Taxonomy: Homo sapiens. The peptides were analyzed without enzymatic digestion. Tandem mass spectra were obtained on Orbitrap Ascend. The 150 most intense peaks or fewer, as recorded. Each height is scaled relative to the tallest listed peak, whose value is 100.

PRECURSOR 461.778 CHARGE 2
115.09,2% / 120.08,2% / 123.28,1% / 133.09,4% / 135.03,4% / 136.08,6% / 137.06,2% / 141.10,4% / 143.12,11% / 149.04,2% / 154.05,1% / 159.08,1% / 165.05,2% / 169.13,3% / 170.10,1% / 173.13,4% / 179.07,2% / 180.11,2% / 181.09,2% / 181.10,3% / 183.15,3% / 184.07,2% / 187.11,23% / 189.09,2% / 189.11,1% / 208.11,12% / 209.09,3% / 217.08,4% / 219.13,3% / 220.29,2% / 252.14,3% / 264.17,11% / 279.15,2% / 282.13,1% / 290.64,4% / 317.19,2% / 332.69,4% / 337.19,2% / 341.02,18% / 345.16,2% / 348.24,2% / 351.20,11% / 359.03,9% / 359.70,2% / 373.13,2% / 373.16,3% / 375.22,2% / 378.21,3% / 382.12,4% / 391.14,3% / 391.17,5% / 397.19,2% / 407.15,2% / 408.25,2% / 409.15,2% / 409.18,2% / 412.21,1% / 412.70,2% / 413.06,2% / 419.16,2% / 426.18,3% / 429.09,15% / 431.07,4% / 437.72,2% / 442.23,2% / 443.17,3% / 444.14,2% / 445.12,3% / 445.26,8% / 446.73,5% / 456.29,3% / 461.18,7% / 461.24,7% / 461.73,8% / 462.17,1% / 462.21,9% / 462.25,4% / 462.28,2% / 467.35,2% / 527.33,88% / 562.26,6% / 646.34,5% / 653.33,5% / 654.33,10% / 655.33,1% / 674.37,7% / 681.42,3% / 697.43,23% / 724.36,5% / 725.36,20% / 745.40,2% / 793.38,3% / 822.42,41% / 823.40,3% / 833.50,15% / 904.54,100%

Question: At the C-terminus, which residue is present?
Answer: Alanine, A.

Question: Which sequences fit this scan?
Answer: QPAVPLARA
Chance of being right: 85%
Close rivals: none found

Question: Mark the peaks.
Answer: 208.11 = b(2)-H2O; 209.09 = b(2)-NH3; 264.17 = y(5)++; 279.15 = b(3)-H2O; 317.19 = y(3); 378.21 = b(4)-H2O; 408.25 = b(8)-H2O++; 527.33 = y(5); 697.43 = y(7); 833.50 = b(8)

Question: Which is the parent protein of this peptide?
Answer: DNA-3-methyladenine glycosylase (MPG, P29372), residues 93 to 101.

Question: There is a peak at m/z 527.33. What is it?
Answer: Ion: y(5). m/z: 527.33. Corresponds to the last 5 residues (PLARA), charge 1+.

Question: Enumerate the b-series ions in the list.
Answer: b8.